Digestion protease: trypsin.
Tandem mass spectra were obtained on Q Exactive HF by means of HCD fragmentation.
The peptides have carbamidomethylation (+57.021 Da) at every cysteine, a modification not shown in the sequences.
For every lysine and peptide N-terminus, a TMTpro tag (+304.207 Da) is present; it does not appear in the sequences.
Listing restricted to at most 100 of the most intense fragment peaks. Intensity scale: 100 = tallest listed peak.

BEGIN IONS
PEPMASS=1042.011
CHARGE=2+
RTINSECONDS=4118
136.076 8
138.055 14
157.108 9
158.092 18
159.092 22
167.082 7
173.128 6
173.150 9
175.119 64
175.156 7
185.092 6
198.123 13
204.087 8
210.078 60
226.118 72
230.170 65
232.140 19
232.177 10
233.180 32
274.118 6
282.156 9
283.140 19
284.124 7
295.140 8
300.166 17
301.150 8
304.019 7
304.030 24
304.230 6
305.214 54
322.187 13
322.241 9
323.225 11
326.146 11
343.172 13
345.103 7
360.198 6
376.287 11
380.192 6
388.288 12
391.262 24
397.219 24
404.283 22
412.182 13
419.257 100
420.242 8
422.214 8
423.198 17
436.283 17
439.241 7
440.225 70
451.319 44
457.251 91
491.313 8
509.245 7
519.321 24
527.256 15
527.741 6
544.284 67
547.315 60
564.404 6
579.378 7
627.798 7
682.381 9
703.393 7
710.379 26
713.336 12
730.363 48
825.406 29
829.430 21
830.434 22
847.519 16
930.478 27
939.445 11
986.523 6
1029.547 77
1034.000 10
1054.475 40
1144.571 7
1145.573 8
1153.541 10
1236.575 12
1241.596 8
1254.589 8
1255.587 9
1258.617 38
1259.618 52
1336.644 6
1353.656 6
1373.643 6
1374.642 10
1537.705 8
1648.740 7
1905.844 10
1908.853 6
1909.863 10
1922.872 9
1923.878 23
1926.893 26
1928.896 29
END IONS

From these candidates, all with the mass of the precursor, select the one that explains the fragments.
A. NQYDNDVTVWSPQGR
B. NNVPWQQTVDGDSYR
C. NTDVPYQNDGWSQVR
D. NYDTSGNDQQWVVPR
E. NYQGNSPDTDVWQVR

A; NQYDNDVTVWSPQGR. Compare the matched b and y ions: 21 for A, 2 for B, 2 for C, 2 for D and 4 for E.

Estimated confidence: 99%
Peaks accounted for: immonium Y (136.076); y(1)-H2O (157.108); y(1)-NH3 (158.092); immonium W (159.092); SP-H2O internal (167.082); y(1) (175.119); SP internal (185.092); PQ-CO internal (198.123); PQ internal (226.118); y(2) (232.140); WS internal (274.118); PQG internal (283.140); whole tag (305.214); y(3)-NH3 (343.172); DND internal (345.103); y(3) (360.198); a(1) (391.262); b(1) (419.257); y(4)-H2O (439.241); y(4)-NH3 (440.225); y(4) (457.251); a(2) (519.321); y(5)-NH3 (527.256); y(5) (544.284); b(2) (547.315); a(3) (682.381); b(3) (710.379); y(6)-NH3 (713.336); y(6) (730.363); b(4) (825.406); y(7) (829.430); y(7) M+1 (830.434); y(8) (930.478); b(5) (939.445); y(9) (1029.547); b(6) (1054.475); y(10) (1144.571); y(10) M+1 (1145.573); b(7) (1153.541); b(8)-H2O (1236.575); y(11)-NH3 (1241.596); b(8) (1254.589); b(8) M+1 (1255.587); y(11) (1258.617); y(11) M+1 (1259.618); b(9)-NH3 (1336.644); b(9) (1353.656); y(12) (1373.643); y(12) M+1 (1374.642)